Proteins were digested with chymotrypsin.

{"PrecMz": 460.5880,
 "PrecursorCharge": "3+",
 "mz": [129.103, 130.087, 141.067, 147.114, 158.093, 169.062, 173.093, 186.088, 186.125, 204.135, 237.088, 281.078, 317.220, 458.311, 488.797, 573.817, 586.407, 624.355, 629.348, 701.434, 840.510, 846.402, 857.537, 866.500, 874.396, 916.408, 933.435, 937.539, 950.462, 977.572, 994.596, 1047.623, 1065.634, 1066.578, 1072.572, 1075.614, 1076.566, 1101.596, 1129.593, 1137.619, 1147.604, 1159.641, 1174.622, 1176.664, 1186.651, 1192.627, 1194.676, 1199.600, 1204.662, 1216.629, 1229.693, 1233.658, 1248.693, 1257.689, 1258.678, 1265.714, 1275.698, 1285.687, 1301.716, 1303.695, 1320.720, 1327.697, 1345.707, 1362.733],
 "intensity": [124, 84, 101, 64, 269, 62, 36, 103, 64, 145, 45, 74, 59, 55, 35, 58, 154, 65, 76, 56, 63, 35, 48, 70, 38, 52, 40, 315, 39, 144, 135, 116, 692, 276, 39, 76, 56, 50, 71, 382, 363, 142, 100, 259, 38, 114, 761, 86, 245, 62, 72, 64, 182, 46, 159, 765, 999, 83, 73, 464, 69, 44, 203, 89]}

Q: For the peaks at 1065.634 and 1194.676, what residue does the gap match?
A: For a gap of 129.042, the match is glutamate (E), with residue mass 129.043.

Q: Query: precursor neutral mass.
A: 1378.742 Da, i.e. (m/z − 1.00728) × 3.

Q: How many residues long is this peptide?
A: Number of residues: 12.

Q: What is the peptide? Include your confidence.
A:
#1 NAEAHRDRILGK, near certain

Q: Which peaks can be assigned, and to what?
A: 129.10 y1-H2O | 130.09 y1-NH3 | 147.11 y1 | 158.09 a2 | 169.06 b2-NH3 | 186.09 b2 | 186.13 y2-H2O | 204.14 y2 | 317.22 y3 | 488.80 y8-H2O²⁺ | 586.41 y5 | 624.36 y11-H2O²⁺ | 701.43 y6 | 840.51 y7-NH3 | 857.54 y7 | 933.44 b8-NH3 | 950.46 b8 | 977.57 y8-NH3 | 994.60 y8 | 1047.62 y9-H2O | 1065.63 y9 | 1176.66 y10-H2O | 1194.68 y10 | 1216.63 b11-NH3 | 1233.66 b11 | 1248.69 y11-NH3 | 1265.71 y11

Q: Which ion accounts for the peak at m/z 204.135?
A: m/z 204.135: y2, the last 2 residues (GK), charge 1+.

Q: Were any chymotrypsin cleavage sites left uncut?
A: n = 1; after L10.

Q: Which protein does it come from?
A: Large ribosomal subunit protein uL18 (rpl-5, P49405), residues 190 to 201.